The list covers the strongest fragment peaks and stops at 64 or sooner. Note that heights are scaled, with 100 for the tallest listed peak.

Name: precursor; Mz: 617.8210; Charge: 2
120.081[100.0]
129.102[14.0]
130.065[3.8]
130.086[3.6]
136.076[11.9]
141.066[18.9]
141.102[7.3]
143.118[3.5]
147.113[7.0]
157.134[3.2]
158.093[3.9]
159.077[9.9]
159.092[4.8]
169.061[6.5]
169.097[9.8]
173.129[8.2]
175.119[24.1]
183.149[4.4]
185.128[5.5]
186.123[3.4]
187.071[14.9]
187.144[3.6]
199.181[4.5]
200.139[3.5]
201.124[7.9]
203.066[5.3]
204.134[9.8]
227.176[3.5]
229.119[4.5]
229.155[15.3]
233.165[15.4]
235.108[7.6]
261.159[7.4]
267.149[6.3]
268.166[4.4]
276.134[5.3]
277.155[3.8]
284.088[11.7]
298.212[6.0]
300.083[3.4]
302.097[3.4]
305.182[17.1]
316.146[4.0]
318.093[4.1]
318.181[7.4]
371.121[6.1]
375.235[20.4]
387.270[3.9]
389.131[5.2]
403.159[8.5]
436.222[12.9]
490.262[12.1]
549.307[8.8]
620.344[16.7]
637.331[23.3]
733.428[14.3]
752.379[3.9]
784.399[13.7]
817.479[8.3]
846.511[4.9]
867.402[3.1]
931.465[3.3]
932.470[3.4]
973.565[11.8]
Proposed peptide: ADSDLLALMTGK (0.98)
PTMs: none; Calculated monoisotopic mass: 1233.6275 Da; Error: -0.0 ppm; Intensity explained: 27%; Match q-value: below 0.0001; From protein: Sterol carrier protein 2 (Scp2, P32020); Measured neutral mass: 1233.627 Da; Termini: one end was not made by the enzyme; Residues whose order the peaks leave open: A1-D2, S3-D4
Assignments:
mz,ion
305.18,y3
620.34,y6
187.07,b2
733.43,y7
129.10,y1-H2O
436.22,y4
159.08,a2
204.13,y2
549.31,y5
147.11,y1
169.06,b2-H2O
371.12,b4-H2O
298.21,int. LLA
389.13,b4
846.51,y8
318.09,int. DSD
130.09,y1-NH3
186.12,y2-H2O
300.08,int. DSD-H2O

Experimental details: The sample was obtained from Mus musculus. Sample details: material: kidney mitochondrial membranes; genotype: wild type; health: healthy; time: age 4-5 weeks. Proteolysis was carried out with trypsin. MS instrument: Q Exactive HF | fragmentation: HCD.